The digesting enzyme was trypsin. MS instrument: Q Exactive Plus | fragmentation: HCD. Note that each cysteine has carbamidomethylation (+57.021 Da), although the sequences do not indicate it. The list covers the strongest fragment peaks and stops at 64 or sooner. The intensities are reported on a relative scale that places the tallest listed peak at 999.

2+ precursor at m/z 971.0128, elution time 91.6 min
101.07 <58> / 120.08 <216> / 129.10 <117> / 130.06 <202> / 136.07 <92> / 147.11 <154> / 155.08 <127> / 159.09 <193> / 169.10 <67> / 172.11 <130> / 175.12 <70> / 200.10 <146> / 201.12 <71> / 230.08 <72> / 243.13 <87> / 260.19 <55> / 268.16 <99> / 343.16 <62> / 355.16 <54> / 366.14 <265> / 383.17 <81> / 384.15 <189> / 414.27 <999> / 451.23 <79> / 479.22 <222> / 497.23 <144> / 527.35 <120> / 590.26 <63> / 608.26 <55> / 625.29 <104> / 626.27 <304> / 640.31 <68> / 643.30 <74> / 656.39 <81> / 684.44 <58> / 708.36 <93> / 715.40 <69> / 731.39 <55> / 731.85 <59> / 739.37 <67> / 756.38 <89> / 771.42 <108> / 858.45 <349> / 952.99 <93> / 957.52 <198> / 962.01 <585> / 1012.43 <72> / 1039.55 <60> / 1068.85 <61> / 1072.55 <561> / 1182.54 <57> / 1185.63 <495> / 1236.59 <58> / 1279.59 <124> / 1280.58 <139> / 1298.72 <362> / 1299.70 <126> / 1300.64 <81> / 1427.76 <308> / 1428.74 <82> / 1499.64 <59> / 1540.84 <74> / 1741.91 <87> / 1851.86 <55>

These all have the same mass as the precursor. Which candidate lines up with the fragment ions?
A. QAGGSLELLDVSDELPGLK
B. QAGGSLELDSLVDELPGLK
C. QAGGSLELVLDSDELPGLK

QAGGSLELLDVSDELPGLK, choice A. Series b and y, matched ions: 17 for A, 14 for B and 15 for C.

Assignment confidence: confident, 99%
Assigned peaks:
147.11	y1
260.19	y2
414.27	y4
527.35	y5
656.39	y6
771.42	y7
858.45	y8
957.52	y9
1072.55	y10
1185.63	y11
1298.72	y12
1427.76	y13
1540.84	y14
1741.91	y17
200.10	b2
643.30	b7
756.38	b8
129.10	y1-H2O
383.17	b5-H2O
384.15	b5-NH3
497.23	b6-NH3
625.29	b7-H2O
626.27	b7-NH3
101.07	a1
172.11	a2
962.01	prec-H2O 2+
155.08	internal PG
201.12	internal SL
243.13	internal LE
268.16	internal LPG